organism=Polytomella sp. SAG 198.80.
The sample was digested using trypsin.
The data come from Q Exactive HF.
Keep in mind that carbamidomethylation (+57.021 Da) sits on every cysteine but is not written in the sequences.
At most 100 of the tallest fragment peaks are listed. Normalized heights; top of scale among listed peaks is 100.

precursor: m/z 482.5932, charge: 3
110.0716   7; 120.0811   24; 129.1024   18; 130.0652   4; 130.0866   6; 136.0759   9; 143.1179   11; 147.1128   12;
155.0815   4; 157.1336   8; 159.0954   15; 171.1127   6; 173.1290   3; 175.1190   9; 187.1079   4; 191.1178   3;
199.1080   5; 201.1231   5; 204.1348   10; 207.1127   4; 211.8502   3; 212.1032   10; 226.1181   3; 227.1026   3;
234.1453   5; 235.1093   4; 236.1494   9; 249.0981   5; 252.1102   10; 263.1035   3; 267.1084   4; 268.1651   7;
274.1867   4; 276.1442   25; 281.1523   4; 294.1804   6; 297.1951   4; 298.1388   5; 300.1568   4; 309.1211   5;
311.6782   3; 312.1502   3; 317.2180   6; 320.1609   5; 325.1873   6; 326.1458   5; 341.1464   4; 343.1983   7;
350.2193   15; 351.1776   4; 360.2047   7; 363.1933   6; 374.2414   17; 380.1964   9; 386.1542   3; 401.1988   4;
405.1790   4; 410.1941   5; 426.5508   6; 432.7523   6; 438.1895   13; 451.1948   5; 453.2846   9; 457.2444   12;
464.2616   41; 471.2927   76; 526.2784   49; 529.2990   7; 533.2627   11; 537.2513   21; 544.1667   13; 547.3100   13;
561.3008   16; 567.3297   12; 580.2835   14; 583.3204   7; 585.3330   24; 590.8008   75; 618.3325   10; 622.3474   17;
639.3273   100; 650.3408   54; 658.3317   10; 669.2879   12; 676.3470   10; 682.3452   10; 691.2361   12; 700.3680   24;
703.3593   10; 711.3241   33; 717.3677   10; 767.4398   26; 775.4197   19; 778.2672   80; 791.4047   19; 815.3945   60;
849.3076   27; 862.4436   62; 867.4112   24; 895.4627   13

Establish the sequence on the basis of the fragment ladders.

The neutral mass calculated from the precursor m/z 482.5932 and charge 3+ is 1444.758 Da.

Start at 19.018 (water plus a proton) and follow the y series from the C-terminus:
y1 147.1128: +128.0950 = K
y2 204.1348: +57.0220 = G
y3 317.2180: +113.0832 = L/I
y4 374.2414: +57.0234 = G
y5 471.2927: +97.0513 = P
y6 585.3330: +114.0403 = N
From the end of the y ladder to the whole peptide (MH+): 860.43 = a gap that this step does not resolve

In the b series, reading runs from the N-terminus and begins at a proton (1.007):
b(n) 350.2193: +349.2120 = a gap that this step does not resolve
b(n) 464.2616: +114.0423 = N
b(n) 650.3408: +186.0792 = W

The complement of y 585.3330 lies 211.10 from b 650.3408: a gap that may be N + P (this step gives no order)

From these steps alone: (349.2120 Da)NW(211.10 Da)NPGLGK. Any L could be I.

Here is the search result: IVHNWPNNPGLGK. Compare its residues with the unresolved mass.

Gap 349.2120 -> IVH (349.211)
Gap 211.10 -> PN (211.096)
Calculated mass 1444.758 Da; observed 1444.758 Da.

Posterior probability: 99%
Matched peaks: y5+ at 471.29, b5+ at 650.34, b4+ at 464.26, y6+ at 585.33, y1-H2O+ at 129.10, y4+ at 374.24, a5+ at 622.35, b3+ at 350.22, HNW internal at 438.19, y1+ at 147.11, y7-NH3+ at 682.35, y2+ at 204.13, y12-NH3++ at 658.33, y5++ at 236.15, PGL internal at 268.17, Imm-H at 110.07, PGLG internal at 325.19, y1-NH3+ at 130.09, y3+ at 317.22, PNN internal at 326.15, y2-NH3+ at 187.11, VHN internal at 351.18